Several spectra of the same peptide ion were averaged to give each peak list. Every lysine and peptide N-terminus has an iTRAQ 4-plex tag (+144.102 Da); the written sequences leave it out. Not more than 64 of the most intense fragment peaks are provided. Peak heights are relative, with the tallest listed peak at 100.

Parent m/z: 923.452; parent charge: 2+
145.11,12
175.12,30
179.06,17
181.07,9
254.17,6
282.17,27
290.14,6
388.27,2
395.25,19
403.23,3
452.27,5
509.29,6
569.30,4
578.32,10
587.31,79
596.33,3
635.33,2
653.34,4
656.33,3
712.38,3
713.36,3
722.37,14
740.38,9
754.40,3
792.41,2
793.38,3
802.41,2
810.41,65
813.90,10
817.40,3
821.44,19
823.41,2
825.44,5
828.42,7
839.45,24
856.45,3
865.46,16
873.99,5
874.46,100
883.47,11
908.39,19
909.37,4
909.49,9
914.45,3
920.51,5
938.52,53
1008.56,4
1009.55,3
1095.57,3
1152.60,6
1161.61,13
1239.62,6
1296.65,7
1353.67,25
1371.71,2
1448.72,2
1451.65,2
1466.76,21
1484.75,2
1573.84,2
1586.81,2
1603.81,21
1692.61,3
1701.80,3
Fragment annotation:
| m/z | ion |
|---|---|
| 874.46 | parent-98^2 |
| 587.31 | y5 |
| 810.41 | y8-98 |
| 938.52 | b9 |
| 175.12 | y1 |
| 282.17 | b1 |
| 1353.67 | y15-98 |
| 839.45 | b8 |
| 1466.76 | y16-98 |
| 821.44 | b8-18 |
| 395.25 | b2 |
| 908.39 | y8 |
| 1161.61 | b12-98 |
| 145.11 | intact tag |
| 578.32 | b5-18 |
| 740.38 | b7 |
| 1296.65 | y14-98 |
| 290.14 | y2 |
| 1152.60 | y12-98 |
| 1239.62 | y13-98 |
| 254.17 | a1 |
| 509.29 | b4 |
| 920.51 | b9-18 |
| 452.27 | b3 |
| 653.34 | b6 |
| 569.30 | y5-18 |
| 403.23 | y3 |
| 656.33 | y6-98 |
| 1095.57 | y11-98 |
| 596.33 | b5 |
| 713.36 | y7-98 |
| 914.45 | parent-18^2 |
| 712.38 | a7 |
| 635.33 | b6-18 |
| 1451.65 | y15 |
Best candidate: HLGGSGSVVPGS[+79.9663]PSLDR
Match confidence: firm
Formula: C72[13C]3H125N23[15N]O28P | Calculated mass: 1844.8904 Da | Matched intensity: 78% | Backbone bonds with an ion: 13 of 16 | Taxon: Mus musculus | Stretches of unproven order: P10-S12, P13-S14

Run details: The sample derives from Mus musculus. These are HCD spectra.